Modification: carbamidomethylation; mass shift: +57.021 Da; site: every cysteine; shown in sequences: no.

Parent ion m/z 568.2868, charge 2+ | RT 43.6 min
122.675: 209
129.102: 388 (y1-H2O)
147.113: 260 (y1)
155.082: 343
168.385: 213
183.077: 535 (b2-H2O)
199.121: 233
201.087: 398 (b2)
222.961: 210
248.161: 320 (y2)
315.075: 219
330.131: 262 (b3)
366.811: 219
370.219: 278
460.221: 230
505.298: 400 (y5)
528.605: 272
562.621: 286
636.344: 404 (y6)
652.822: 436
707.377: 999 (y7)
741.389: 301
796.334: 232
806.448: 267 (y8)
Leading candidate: EAEVAMSAVTK, probability 0.99
Modified residues: none
Monoisotopic mass: 1134.5591 Da
Mass error: -0.0 ppm
Bonds covered: 7 of 10
Organism: Trichoplusia ni
Neutral mass: 1134.559 Da

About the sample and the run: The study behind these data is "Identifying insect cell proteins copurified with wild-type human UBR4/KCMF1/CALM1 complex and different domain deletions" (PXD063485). Source organism: Trichoplusia ni. Conditions of this sample: strain: High Five cells; material: purified recombinant human UBR4/KCMF1/CALM1 complex with copurified insect proteins; extract: HisTrap affinity and size-exclusion purification. The digestion used trypsin. Fragmentation: HCD; instrument: Orbitrap Exploris 480.